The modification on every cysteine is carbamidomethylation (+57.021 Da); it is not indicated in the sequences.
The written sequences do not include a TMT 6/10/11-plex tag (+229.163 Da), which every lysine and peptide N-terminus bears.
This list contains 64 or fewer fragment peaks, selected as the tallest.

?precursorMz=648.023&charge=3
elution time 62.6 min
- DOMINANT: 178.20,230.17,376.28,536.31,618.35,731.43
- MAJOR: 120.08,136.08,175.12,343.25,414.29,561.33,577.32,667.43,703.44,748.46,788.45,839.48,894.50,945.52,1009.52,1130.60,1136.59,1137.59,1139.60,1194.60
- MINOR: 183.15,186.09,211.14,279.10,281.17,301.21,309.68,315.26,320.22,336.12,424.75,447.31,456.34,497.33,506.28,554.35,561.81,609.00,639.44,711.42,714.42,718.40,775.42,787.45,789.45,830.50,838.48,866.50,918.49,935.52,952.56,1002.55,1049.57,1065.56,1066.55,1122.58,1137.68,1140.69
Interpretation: ALM(ox)GLYN(deam)GQVLCK
Conf.: 99%
Formula: C80[13C]8H146N18[15N]2O24S2
Calculated mass: 1941.0469 Da
Explained intensity: 56%
Bond coverage: 11 of 12
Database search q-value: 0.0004
Protein's organism: Mus musculus
Measured neutral mass: 1941.047 Da
Peak assignments: 136.08 Imm-Y, 230.17 whole tag, 301.21 b(1), 336.12 int. YN(deam)G, 376.28 y(1), 414.29 b(2), 497.33 b(3)-CH4SO, 536.31 y(2), 554.35 b(4)-CH4SO, 561.33 b(3), 618.35 b(4), 667.43 b(5)-CH4SO, 703.44 a(5), 731.43 b(5), 748.46 y(4), 830.50 b(6)-CH4SO, 866.50 a(6), 894.50 b(6), 945.52 b(7)-CH4SO, 1002.55 b(8)-CH4SO, 1009.52 b(7), 1066.55 b(8), 1130.60 b(9)-CH4SO, 1194.60 b(9)

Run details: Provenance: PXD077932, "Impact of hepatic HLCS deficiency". Species: Mus musculus. Conditions of this sample: run type: fraction series; material: liver; genotype: Hlcs floxed; time: 24 h fasted; tmt mix: eGFP-injected control and iCre-injected Hlcs liver knockout; fraction: 9. Proteins were subjected to digestion with trypsin. The fragmentation method was HCD, and the measurements were made on Orbitrap Fusion Lumos.